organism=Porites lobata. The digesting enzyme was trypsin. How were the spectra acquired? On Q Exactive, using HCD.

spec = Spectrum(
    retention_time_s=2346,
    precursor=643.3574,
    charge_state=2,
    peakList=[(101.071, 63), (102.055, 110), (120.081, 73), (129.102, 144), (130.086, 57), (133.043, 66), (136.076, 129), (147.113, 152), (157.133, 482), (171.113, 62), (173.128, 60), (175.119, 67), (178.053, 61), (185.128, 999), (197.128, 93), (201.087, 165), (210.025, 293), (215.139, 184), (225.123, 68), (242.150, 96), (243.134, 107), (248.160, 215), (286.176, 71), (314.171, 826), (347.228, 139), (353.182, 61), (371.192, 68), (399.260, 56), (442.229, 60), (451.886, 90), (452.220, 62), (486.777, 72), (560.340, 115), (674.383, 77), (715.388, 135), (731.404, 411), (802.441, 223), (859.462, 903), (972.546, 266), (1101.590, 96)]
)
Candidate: LAELGAGNGGVVTK, 99%
Chemical formula: C55H96N16O19; Calculated monoisotopic mass: 1284.7038 Da; Precursor mass error: -2.7 ppm; Share of listed intensity explained: 82%; Bond coverage: 10 of 13; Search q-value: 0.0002; Protein: mitogen-activated protein kinase kinase (PLOB_00000724, A0ABN8N4K7); Measured neutral mass: 1284.700 Da; Order not shown by the fragments: L1-A2, G9-V11
Assigned peaks: 102.055 (immonium E), 129.102 (y1-H2O), 130.086 (y1-NH3), 147.113 (y1), 157.133 (a2), 171.113 (LG internal), 185.128 (b2), 201.087 (AE internal), 215.139 (EL-CO internal), 225.123 (EL-H2O internal), 242.150 (LGA internal), 243.134 (EL internal), 248.160 (y2), 286.176 (a3), 314.171 (b3), 347.228 (y3), 371.192 (AELG internal), 486.777 (y11 2+), 560.340 (y6), 674.383 (y7), 731.404 (y8), 802.441 (y9), 859.462 (y10), 972.546 (y11), 1101.590 (y12)